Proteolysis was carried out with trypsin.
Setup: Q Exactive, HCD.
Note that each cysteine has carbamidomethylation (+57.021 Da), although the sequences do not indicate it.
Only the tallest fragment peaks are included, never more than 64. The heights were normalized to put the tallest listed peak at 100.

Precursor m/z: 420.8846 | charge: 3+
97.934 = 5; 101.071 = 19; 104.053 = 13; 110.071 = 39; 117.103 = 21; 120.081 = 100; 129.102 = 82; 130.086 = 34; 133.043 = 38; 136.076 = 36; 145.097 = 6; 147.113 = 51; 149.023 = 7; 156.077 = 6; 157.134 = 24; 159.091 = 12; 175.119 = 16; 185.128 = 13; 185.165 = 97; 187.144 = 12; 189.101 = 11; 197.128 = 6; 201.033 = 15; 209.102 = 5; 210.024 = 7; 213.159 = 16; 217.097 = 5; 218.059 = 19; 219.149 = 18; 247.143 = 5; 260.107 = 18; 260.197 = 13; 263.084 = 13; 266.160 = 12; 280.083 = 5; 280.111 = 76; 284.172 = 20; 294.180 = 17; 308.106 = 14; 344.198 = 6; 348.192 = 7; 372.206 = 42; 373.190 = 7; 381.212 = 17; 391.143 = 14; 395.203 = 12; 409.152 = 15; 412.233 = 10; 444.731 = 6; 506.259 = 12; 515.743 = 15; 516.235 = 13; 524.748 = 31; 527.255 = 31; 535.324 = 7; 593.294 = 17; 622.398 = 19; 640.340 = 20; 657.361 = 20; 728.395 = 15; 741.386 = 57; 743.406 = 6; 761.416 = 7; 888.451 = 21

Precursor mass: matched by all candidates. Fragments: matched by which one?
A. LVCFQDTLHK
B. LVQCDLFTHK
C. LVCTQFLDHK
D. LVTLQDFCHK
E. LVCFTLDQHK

E.

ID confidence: confident, 99%
Annotated peaks:
120.081	imm. F
185.165	a2
129.102	y1-H2O
280.111	int CF-CO
741.386	y6
147.113	y1
110.071	imm. H
133.043	imm. C(cam)
130.086	y1-NH3
524.748	y8²⁺
527.255	y4
888.451	y7
640.340	y5
284.172	y2
101.071	imm. Q
260.107	int VC
213.159	b2
409.152	int CFT
515.743	y8-H2O²⁺
308.106	int CF
391.143	int CFT-H2O
516.235	y8-NH3²⁺
395.203	y3-NH3
266.160	y2-H2O
412.233	y3
373.190	b3
444.731	y7²⁺